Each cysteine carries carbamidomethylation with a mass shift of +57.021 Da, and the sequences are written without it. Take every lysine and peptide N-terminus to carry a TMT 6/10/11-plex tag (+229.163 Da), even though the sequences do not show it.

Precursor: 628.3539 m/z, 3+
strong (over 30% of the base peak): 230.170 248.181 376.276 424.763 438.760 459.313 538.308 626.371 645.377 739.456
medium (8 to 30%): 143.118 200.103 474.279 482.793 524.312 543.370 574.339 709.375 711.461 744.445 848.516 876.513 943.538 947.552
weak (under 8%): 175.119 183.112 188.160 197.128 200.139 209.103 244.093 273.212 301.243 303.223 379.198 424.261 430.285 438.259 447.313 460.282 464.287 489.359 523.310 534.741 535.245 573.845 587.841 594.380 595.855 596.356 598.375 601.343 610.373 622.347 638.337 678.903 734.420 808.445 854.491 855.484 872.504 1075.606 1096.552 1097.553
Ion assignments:
376.28 → y(1)+ +K
523.31 → y(2)+ +M(ox)
638.34 → y(3)+ +D
709.38 → y(4)+ +A
808.45 → y(5)+ +V
626.37 → b(4)+
739.46 → b(5)+ +L
876.51 → b(6)+ +H
438.76 → b(6)++
947.55 → b(7)+ +A
474.28 → b(7)++
1075.61 → b(8)+ +Q
538.31 → b(8)++
587.84 → b(9)++ +V
459.31 → y(2)-CH4SO+
574.34 → y(3)-CH4SO+
645.38 → y(4)-CH4SO+
744.45 → y(5)-CH4SO+
872.50 → y(6)-CH4SO+
943.54 → y(7)-CH4SO+
598.38 → a(4)+
711.46 → a(5)+
848.52 → a(6)+
622.35 → parent-H2O+++
230.17 → intact tag
Match: Q(-nh3)IATLHAQVADM(ox)K
Certainty: likely, 70%
Alternatives: another sequence or form [long shot, 30%]

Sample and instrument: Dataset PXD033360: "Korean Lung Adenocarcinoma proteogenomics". The specimen is from Homo sapiens. The sample: material: lung tissue; clinical group: never-smoker lung adenocarcinoma without EGFR or ALK alteration; extract: tryptic peptides, high-pH reversed-phase fraction, global proteome; fraction: 7. Proteolysis: trypsin. Mass spectrometer Q Exactive, fragmentation HCD.